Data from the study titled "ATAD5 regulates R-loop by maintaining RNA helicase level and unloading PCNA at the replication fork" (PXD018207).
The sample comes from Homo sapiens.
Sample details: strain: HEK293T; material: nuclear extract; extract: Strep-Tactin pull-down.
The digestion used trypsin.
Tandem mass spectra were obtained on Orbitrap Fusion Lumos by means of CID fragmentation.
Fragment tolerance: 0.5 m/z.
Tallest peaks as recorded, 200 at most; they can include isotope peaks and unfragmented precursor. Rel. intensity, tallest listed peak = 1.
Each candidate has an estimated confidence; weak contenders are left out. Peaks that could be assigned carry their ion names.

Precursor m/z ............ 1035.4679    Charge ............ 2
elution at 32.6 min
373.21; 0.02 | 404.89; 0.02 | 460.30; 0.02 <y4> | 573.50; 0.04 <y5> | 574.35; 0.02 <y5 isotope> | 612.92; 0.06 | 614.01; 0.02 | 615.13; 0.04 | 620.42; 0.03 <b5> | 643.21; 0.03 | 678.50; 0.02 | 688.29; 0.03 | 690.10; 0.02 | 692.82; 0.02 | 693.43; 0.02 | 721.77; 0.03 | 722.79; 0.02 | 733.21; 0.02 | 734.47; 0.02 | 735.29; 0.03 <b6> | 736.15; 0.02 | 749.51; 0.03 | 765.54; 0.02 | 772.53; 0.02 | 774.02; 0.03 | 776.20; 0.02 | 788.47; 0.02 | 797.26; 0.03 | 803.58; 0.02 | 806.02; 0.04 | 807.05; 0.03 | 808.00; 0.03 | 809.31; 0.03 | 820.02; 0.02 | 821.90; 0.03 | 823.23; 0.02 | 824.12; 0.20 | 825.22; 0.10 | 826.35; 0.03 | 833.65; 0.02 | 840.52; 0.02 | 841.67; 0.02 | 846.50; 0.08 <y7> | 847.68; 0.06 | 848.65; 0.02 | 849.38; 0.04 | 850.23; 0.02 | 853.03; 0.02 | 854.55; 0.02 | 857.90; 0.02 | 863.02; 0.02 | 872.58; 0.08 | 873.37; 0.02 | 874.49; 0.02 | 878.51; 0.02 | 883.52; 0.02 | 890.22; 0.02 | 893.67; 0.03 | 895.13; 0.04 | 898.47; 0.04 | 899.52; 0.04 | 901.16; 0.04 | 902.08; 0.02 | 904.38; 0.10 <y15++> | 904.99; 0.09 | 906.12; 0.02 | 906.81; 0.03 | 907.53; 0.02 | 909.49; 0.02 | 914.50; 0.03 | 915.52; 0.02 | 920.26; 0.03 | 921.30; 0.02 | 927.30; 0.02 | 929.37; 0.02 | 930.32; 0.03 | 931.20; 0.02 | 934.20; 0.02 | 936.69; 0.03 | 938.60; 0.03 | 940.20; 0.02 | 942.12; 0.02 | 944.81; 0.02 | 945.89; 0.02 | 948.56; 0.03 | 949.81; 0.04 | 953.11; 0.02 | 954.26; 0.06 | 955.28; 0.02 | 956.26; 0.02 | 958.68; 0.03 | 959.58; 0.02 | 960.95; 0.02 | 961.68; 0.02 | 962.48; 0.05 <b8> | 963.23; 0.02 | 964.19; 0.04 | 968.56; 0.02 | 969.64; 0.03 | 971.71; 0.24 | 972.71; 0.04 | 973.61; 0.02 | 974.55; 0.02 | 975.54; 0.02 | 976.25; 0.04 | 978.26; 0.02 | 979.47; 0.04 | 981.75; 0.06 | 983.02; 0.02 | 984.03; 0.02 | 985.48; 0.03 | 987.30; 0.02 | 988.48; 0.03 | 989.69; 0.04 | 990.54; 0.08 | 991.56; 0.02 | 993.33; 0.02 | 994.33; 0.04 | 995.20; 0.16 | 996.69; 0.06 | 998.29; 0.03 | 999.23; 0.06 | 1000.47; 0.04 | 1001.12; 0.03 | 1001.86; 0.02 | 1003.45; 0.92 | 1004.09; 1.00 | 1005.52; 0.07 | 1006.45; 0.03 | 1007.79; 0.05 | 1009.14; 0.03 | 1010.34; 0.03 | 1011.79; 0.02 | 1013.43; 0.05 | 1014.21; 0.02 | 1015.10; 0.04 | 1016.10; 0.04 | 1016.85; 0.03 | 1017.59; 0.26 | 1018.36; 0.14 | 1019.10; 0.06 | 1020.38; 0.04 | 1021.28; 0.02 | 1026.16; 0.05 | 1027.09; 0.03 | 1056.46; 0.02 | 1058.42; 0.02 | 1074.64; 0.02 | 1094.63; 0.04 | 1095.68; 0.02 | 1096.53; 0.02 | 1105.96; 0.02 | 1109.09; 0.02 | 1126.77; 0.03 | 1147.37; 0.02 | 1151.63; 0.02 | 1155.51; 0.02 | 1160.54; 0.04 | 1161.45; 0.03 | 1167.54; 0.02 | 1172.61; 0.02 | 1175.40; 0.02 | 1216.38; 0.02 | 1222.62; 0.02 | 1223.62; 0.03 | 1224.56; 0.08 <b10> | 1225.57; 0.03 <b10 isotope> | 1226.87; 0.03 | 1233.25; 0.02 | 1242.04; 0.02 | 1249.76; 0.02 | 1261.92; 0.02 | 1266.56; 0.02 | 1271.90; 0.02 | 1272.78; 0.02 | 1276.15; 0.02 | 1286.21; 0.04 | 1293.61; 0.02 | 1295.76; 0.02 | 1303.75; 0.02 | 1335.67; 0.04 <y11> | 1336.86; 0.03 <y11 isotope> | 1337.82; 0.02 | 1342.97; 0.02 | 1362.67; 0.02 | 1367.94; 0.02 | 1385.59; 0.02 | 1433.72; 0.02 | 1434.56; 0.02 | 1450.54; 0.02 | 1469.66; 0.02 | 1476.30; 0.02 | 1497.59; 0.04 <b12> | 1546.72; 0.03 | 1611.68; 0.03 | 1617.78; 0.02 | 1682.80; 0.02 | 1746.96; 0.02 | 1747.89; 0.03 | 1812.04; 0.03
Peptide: M(+15.99)DNSRDLNM(+15.99)DC(+57.02)IIAEIK 90%
Modifications: oxidation on M1, oxidation on M9 and carbamidomethylation on C11 | Precursor error: -0.7 ppm | Source protein: Keratin, type II cuticular Hb5 (KRT85, P78386) | Taxon: Homo sapiens | Precursor neutral mass: 2068.921 Da